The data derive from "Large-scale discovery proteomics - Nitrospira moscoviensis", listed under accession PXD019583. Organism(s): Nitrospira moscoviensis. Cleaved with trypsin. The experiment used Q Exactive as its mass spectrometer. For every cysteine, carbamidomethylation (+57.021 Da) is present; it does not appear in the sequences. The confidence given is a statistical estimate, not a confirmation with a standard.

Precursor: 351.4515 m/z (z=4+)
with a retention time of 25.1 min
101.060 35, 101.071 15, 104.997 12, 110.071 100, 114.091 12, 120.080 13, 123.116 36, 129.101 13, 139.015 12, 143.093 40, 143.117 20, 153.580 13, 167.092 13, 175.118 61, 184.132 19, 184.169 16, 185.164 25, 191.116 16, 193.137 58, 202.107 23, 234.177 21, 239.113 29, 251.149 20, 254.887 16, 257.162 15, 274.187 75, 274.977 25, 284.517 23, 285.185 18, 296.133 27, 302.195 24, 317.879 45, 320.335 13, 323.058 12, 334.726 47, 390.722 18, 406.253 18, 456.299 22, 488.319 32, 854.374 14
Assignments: 175.118 -> y1 | 274.187 -> y2 | 390.722 -> y6++ | 239.113 -> b2 | 296.133 -> b3 | 257.162 -> y2-NH3 | 101.071 -> imm(Q) | 110.071 -> imm(H)
Call: THGLTIHQQIVR (0.90)
Modified residues: none; Elemental formula: C61H103N21O17; Precursor error: -5.1 ppm; Matched intensity: 32%; Species: Nitrospira moscoviensis; Measured neutral mass: 1401.777 Da